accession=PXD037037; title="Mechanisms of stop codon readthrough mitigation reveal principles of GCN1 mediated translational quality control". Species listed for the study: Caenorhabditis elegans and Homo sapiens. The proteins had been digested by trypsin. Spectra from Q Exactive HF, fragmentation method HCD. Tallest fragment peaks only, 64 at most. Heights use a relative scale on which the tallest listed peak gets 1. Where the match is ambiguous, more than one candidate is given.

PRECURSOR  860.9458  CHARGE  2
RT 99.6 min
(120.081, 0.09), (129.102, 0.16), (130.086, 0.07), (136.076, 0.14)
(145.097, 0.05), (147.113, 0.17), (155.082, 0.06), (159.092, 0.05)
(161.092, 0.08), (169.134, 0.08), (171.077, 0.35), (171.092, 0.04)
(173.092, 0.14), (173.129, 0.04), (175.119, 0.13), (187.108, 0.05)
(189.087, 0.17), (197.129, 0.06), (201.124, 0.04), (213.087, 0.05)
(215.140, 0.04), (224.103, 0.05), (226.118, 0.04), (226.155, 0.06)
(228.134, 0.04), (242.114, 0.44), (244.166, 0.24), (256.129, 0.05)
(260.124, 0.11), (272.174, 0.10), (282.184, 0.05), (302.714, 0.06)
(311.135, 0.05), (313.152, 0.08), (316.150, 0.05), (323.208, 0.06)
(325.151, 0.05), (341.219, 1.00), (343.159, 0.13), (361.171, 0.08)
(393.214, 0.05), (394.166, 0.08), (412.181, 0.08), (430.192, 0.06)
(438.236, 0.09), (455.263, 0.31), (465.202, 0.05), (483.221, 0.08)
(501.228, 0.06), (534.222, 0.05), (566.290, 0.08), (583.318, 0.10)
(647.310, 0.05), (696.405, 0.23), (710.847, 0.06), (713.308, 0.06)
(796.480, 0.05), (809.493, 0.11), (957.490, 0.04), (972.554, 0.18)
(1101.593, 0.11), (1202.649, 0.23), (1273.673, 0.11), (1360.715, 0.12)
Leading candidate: STATSATEYILQNPPK (very strong)
Molecular formula: C75H121N19O27; Error: +5.3 ppm; Matched intensity: 74%; Cleavages seen: 14 of 15; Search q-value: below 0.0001; Neutral mass: 1719.877 Da
Assigned peaks:
(120.081, 0.09) [?], (129.102, 0.16) [y1-H2O+], (130.086, 0.07) [y1-NH3+], (136.076, 0.14) [imm(Y)]
(145.097, 0.05) [int. TA-CO], (147.113, 0.17) [y1+], (155.082, 0.06) [int. TA-H2O], (159.092, 0.05) [?]
(161.092, 0.08) [a2+], (169.134, 0.08) [?], (171.077, 0.35) [b2-H2O+], (171.092, 0.04) [?]
(173.092, 0.14) [int. TA], (173.129, 0.04) [?], (175.119, 0.13) [?], (187.108, 0.05) [?]
(189.087, 0.17) [b2+], (197.129, 0.06) [?], (201.124, 0.04) [?], (213.087, 0.05) [?]
(215.140, 0.04) [?], (224.103, 0.05) [?], (226.118, 0.04) [?], (226.155, 0.06) [y2-H2O+]
(228.134, 0.04) [?], (242.114, 0.44) [b3-H2O+], (244.166, 0.24) [y2+], (256.129, 0.05) [?]
(260.124, 0.11) [b3+], (272.174, 0.10) [?], (282.184, 0.05) [?], (302.714, 0.06) [?]
(311.135, 0.05) [?], (313.152, 0.08) [?], (316.150, 0.05) [?], (323.208, 0.06) [y3-H2O+]
(325.151, 0.05) [?], (341.219, 1.00) [y3+], (343.159, 0.13) [b4-H2O+], (361.171, 0.08) [b4+]
(393.214, 0.05) [?], (394.166, 0.08) [?], (412.181, 0.08) [?], (430.192, 0.06) [b5-H2O+]
(438.236, 0.09) [y4-NH3+], (455.263, 0.31) [y4+], (465.202, 0.05) [int. ATEY], (483.221, 0.08) [?]
(501.228, 0.06) [b6-H2O+], (534.222, 0.05) [?], (566.290, 0.08) [y5-NH3+], (583.318, 0.10) [y5+]
(647.310, 0.05) [?], (696.405, 0.23) [y6+], (710.847, 0.06) [?], (713.308, 0.06) [?]
(796.480, 0.05) [?], (809.493, 0.11) [y7+], (957.490, 0.04) [?], (972.554, 0.18) [y8+]
(1101.593, 0.11) [y9+], (1202.649, 0.23) [y10+], (1273.673, 0.11) [y11+], (1360.715, 0.12) [y12+]